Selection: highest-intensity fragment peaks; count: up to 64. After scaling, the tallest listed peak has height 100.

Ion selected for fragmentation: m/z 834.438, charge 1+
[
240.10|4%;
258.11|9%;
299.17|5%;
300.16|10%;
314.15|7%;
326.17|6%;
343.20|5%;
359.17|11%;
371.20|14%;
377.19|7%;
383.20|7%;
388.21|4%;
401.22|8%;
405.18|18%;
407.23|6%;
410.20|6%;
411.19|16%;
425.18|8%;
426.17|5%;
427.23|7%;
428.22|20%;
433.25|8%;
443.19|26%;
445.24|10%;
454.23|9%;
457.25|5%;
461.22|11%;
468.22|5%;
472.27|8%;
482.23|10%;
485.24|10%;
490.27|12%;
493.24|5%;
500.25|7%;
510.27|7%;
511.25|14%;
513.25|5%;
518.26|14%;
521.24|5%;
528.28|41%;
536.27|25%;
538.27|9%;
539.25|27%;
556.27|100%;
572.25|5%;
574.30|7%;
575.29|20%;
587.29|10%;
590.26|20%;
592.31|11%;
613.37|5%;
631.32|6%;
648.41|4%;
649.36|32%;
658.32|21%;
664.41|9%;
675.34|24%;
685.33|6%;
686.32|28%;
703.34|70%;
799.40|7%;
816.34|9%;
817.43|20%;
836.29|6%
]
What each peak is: 240.10 (EGA-18 internal) | 258.11 (EGA internal) | 299.17 (b3) | 300.16 (IEG internal) | 371.20 (QIE internal) | 405.18 (EGAF internal) | 407.23 (y4) | 410.20 (b4-18) | 411.19 (b4-17) | 428.22 (b4) | 468.22 (b5-17) | 485.24 (b5) | 518.26 (y5-18) | 528.28 (a6) | 536.27 (y5) | 538.27 (b6-18) | 539.25 (b6-17) | 556.27 (b6) | 649.36 (y6) | 675.34 (a7) | 685.33 (b7-18) | 686.32 (b7-17) | 703.34 (b7)
Proposed peptide: GQIEGAFI
Assignment confidence: low
Also possible: QGLEQFI [low]
Observed mass: 833.431 Da

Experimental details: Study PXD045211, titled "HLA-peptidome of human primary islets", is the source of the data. The analysed material came from Homo sapiens. Sample conditions: material: pancreatic islets; clinical group: non-diabetic donor; treatment: none (untreated); extract: HLA class I-bound peptides (W6/32 immunoprecipitation). The experiment did not involve protease digestion of the sample. MS used: timsTOF SCP.